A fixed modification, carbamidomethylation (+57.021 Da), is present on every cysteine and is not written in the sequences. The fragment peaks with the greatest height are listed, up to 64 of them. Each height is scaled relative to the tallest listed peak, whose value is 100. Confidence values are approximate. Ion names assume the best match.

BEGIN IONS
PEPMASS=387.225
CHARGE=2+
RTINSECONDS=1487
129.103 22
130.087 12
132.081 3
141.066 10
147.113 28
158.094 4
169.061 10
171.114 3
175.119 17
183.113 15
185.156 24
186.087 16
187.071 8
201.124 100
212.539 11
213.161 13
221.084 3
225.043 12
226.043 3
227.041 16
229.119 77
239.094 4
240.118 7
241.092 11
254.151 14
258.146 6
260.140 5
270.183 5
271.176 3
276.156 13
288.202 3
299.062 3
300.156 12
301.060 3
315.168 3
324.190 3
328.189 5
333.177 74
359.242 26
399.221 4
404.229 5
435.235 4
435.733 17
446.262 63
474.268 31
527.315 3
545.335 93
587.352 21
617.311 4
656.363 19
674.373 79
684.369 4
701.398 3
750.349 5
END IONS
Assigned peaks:
| m/z | ion |
|---|---|
| 147.113 | y1+ +K |
| 276.156 | y2+ +E |
| 333.177 | y3+ +G |
| 446.262 | y4+ +L |
| 545.335 | y5+ +V |
| 674.373 | y6+ +E |
| 229.119 | b2+ +VE |
| 328.189 | b3+ +V |
| 129.103 | y1-H2O+ |
| 130.087 | y1-NH3+ |
| 258.146 | y2-H2O+ |
| 315.168 | y3-H2O+ |
| 527.315 | y5-H2O+ |
| 656.363 | y6-H2O+ |
| 201.124 | a2+ |
| 169.061 | int. GE-H2O |
| 171.114 | int. LG |
| 187.071 | int. GE |
| 213.161 | int. VL |
| 270.183 | int. VLG |
| 300.156 | int. LGE |
Rank 1: VEVLGEK (0.99)
Elemental formula: C34H60N8O12
Matched intensity: 67%
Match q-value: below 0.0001
From protein: Probable cytosol aminopeptidase (pepA, Q57E51)

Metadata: Sample species: Brucella abortus. The sample: strain: 104-M; material: cells. The digestion used trypsin. Acquisition was done on Q Exactive.